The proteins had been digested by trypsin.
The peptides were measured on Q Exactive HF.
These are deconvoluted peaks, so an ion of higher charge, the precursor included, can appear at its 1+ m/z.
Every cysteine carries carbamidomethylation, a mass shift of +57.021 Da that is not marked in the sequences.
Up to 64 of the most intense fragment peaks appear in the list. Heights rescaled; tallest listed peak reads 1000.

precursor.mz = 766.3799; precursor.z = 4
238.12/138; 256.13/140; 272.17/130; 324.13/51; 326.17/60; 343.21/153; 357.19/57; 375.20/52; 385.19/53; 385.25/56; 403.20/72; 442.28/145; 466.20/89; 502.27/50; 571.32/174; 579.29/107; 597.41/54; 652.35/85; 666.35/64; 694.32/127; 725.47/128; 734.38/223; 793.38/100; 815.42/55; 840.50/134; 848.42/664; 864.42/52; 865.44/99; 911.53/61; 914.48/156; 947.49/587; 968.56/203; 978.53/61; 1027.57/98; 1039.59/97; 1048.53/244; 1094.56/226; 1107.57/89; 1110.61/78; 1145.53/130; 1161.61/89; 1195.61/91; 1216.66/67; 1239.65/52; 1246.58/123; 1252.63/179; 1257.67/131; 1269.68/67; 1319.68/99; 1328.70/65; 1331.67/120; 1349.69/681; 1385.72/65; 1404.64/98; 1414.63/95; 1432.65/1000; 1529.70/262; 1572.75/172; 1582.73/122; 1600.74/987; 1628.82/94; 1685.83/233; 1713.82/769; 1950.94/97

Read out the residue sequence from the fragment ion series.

Precursor (4+) at m/z 766.3799: neutral mass 3061.490 Da.

y ions read from the C-terminal end; the starting point is water plus a proton (19.018):
y2 272.17: +253.15 = a gap that could be P + R
y3 343.21: +71.04 = A
y4 442.28: +99.07 = V
y5 571.32: +129.04 = E
y6 734.38: +163.06 = Y
y7 848.42: +114.04 = N
y8 947.49: +99.07 = V
y9 1094.56: +147.07 = F
y10 1195.61: +101.05 = T
y11 1252.63: +57.02 = G
y12 1349.69: +97.06 = P
Subtract the last y ion from the whole peptide (MH+): 1712.81 = an open gap

b series (read from the N-terminus; start 1.007, a proton):
b? 324.13: +323.12 = a gap that could be H + W
b? 466.20: +142.07 = a mass that would fit A + A
b? 579.29: +113.09 = L/I
b? 694.32: +115.03 = D
b? 793.38: +99.06 = V
b? 864.42: +71.04 = A
b? 1145.53: +281.11 = an open gap
b? 1246.58: +101.05 = T
b? 1432.65: +186.07 = a gap that could be W, or A + D, or E + G
b? 1529.70: +97.05 = P
b? 1600.74: +71.04 = A
b? 1713.82: +113.08 = L/I

The steps fix [323.12 Da][142.07 Da]LDVA[281.11 Da]T[186.07 Da]PALPGTFVNYEVA[253.15 Da], where a mass stands for residues that they leave open. I and L are not distinguished.

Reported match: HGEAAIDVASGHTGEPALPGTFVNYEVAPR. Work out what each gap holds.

323.12: HGE, 323.123 by calculation
142.07: AA, 142.074 by calculation
281.11: SGH, 281.112 by calculation
186.07: GE, 186.064 by calculation
253.15: PR, 253.154 by calculation
The whole peptide comes to 3061.489 Da, against 3061.490 measured.

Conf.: 99%
Identified fragments:
238.12  PGT-H2O internal
256.13  PGT internal
272.17  y2
324.13  b3
343.21  y3
403.20  PGTF internal
442.28  y4
466.20  b5
502.27  PGTFV internal
571.32  y5
579.29  b6
666.35  y12-H2O++
694.32  b7
734.38  y6
793.38  b8
848.42  y7
864.42  b9
947.49  y8
1094.56  y9
1145.53  b12
1195.61  y10
1246.58  b13
1252.63  y11
1331.67  y12-H2O
1349.69  y12
1404.64  a15
1414.63  b15-H2O
1432.65  b15
1529.70  b16
1572.75  a17
1582.73  b17-H2O
1600.74  b17
1685.83  a18
1713.82  b18
1950.94  b21-H2O